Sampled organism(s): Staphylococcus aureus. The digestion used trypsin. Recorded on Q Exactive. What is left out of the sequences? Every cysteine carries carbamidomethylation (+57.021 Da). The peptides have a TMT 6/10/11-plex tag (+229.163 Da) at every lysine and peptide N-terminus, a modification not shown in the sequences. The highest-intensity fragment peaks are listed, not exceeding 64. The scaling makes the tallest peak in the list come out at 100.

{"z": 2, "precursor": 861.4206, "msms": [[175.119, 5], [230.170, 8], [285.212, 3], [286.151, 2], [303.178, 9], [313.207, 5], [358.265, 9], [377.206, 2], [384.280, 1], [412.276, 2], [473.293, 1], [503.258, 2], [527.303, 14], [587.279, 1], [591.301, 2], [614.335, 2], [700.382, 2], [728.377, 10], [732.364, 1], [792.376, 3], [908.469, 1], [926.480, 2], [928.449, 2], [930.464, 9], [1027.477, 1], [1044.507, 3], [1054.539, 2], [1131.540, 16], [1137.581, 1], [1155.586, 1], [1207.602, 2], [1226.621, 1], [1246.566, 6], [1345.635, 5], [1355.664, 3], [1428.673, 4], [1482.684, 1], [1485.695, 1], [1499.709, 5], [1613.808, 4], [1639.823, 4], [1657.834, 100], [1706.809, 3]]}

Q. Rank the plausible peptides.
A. M(+15.99)VDSNPTQTAEQR, probability 0.99

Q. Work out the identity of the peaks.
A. 175.119 (y1) | 303.178 (y2) | 503.258 (y4) | 732.364 (y6) | 930.464 (y8) | 1044.507 (y9) | 1131.540 (y10) | 1246.566 (y11) | 1345.635 (y12) | 377.206 (b1) | 591.301 (b3) | 792.376 (b5) | 286.151 (y2-17) | 587.279 (y5-17) | 1027.477 (y9-17) | 412.276 (b2-64) | 527.303 (b3-64) | 614.335 (b4-64) | 728.377 (b5-64) | 926.480 (b7-64) | 1054.539 (b8-64) | 1155.586 (b9-64) | 1226.621 (b10-64) | 1355.664 (b11-64) | 230.170 (tag ion)

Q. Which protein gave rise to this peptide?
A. ATP synthase subunit delta (atpH, P63658), residues 45 to 57.

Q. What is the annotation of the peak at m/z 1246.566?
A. You are looking at y11 at m/z 1246.566, which corresponds to the last 11 residues (DSNPTQTAEQR), charge 1+.

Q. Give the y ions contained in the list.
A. y1, y2, y4, y6, y8, y9, y10, y11 and y12.

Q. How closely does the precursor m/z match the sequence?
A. The m/z calculates to 861.4199, so the error is +0.8 ppm.